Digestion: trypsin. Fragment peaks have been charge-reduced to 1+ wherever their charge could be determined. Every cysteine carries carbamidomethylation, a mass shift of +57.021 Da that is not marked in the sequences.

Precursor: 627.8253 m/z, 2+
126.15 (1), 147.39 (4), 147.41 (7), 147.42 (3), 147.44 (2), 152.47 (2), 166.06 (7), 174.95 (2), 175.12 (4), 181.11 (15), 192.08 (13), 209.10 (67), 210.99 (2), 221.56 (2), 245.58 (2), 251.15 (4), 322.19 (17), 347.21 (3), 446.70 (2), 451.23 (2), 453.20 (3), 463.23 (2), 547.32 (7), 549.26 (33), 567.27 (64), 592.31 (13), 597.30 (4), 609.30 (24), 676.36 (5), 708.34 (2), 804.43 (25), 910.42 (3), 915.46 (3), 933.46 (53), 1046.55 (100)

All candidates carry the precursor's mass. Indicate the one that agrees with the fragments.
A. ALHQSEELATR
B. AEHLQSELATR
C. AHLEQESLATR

AHLEQESLATR, option C. b and y ions matched in the spectrum: 5 for A, 6 for B and 12 for C.

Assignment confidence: 99%
Labelled peaks: 175.12 y1 +R, 347.21 y3 +AT, 547.32 y5 +SL, 676.36 y6 +E, 804.43 y7 +Q, 933.46 y8 +E, 1046.55 y9 +L, 592.31 y10++ +H, 209.10 b2 +AH, 322.19 b3 +L, 451.23 b4 +E, 708.34 b6 +QE, 915.46 y8-H2O, 181.11 a2, 251.15 int(HL)